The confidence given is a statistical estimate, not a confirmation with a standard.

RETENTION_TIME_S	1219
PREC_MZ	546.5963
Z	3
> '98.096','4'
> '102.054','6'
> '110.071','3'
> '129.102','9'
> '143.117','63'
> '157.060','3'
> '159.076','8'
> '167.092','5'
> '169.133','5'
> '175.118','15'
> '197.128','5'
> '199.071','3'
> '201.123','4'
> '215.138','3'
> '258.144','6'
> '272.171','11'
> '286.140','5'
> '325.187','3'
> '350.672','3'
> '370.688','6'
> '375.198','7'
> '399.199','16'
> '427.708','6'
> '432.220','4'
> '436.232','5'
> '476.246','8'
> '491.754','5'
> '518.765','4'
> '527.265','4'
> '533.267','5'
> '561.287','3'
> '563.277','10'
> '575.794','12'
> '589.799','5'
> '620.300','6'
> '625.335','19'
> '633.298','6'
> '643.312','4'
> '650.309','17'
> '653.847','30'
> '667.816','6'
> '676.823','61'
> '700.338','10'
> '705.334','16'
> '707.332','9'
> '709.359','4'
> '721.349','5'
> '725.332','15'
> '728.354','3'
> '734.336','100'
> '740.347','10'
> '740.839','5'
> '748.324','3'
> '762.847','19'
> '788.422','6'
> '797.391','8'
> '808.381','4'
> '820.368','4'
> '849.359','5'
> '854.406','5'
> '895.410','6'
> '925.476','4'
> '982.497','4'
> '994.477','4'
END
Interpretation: [+57.0215]-LDSDRVSSASSTAER, about even, 50% or LD[+57.0215]SDRVSSASSTAER, less likely, 25% or another sequence or form, less likely, 25%
Too few site-determining ions to place the modification firmly.
Measured neutral mass: 1636.767 Da
Fragment ions under the best match:
102.05 → imm E
143.12 → a1+
159.08 → int SA
175.12 → y1+
258.14 → a2+
286.14 → b2+
375.20 → y3+
476.25 → y4+
563.28 → y5+
575.79 → y11++
650.31 → y6+
667.82 → b13++
676.82 → y13++
721.35 → y7+
725.33 → y14-H2O++
734.34 → y14++
808.38 → y8+
895.41 → y9+
994.48 → y10+

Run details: Organism of origin: Mus musculus. Experimental condition: material: keratinocytes; genotype: Cre-inducible TurboID-MAP3K1 transgenic. The peptides come from proteins digested with trypsin. The instrument in this experiment was Orbitrap Eclipse; ions were fragmented by HCD.